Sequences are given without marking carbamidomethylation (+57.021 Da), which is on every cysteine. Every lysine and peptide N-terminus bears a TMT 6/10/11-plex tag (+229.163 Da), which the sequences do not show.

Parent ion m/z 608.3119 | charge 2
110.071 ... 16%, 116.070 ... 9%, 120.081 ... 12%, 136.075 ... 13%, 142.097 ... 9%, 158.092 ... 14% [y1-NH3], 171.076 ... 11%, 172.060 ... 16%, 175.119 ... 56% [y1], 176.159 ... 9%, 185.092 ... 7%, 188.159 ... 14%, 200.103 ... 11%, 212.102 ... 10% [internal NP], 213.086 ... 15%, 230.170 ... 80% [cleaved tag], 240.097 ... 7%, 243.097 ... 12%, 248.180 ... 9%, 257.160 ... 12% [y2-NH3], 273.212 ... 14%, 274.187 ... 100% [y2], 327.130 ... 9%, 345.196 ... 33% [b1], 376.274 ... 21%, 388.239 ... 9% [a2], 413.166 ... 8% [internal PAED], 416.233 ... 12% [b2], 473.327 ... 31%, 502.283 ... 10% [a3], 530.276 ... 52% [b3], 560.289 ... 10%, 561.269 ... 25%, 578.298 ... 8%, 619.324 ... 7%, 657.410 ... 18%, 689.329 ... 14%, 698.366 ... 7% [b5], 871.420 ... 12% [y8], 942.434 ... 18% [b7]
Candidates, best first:
#1 DANPAEDVR, very strong, 99%
Theoretical neutral mass: 1214.6094 Da
Intensity explained: 57%
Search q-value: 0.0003
Protein match: tRNA (guanine(37)-N(1))-methyltransferase (TRMT5, Q32P41)
Residues: 424-432
Organism: Homo sapiens
Precursor neutral mass: 1214.609 Da
Stretches of unproven order: P4-A5, E6-D7

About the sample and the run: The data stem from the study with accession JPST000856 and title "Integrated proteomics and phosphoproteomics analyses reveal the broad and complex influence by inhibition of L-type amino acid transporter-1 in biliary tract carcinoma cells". Sample species: Homo sapiens. Four biliary tract cancer cell lines were treated with the LAT1-specific inhibitor JPH203 to examine changes in protein expression and phosphorylation signalling. Treated and control samples of each cell line were labelled with tandem mass tags and analysed as whole proteome and as IMAC-enriched phosphoproteome, each labelled set split into several fractions. Experimental condition: strain: KKU-100; material: biliary tract cancer cells; extract: whole proteome. Protein cleavage by trypsin. MS instrument: Q Exactive.